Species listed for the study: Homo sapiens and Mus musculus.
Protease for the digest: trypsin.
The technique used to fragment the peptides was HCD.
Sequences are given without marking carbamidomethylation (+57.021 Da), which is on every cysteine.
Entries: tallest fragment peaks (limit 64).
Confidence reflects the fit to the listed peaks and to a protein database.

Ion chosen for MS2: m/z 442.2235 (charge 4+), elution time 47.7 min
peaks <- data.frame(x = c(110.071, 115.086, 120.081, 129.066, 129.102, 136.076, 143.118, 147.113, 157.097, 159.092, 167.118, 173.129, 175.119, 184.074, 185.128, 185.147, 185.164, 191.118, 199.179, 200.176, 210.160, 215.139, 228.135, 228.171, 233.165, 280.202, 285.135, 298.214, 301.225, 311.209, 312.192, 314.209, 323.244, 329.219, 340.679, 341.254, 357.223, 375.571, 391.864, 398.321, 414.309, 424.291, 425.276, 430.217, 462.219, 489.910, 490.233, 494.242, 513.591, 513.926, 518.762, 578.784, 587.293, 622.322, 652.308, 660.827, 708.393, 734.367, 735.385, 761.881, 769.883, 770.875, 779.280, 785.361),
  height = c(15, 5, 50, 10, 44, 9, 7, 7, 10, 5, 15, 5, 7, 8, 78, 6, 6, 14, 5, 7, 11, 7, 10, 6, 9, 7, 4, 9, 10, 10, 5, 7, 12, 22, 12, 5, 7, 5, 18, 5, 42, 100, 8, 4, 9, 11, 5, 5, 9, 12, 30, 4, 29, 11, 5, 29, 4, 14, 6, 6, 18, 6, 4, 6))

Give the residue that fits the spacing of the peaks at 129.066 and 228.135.
The gap equals 99.069 and corresponds to valine (V), which has a residue mass of 99.068.

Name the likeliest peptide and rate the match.
1) AGVAFFHLQDYDRAR, confident

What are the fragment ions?
  175.119 y1
  340.679 y5++
  462.219 y7++
  518.762 y8++
  587.293 y9++
  391.864 y9+++
  660.827 y10++
  734.367 y11++
  489.910 y11+++
  769.883 y12++
  513.591 y12+++
  129.066 b2
  228.135 b3
  578.784 y9-NH3++
  652.308 y10-NH3++
  110.071 imm(H)
  120.081 imm(F)
  136.076 imm(Y)
  513.926 y12+++ isotope

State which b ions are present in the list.
b2 and b3.

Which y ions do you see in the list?
y1, y5, y7, y8, y9, y10, y11 and y12.

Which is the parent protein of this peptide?
Tetratricopeptide repeat protein 9C (Ttc9c, Q810A3, Mus musculus), residues 114 to 128.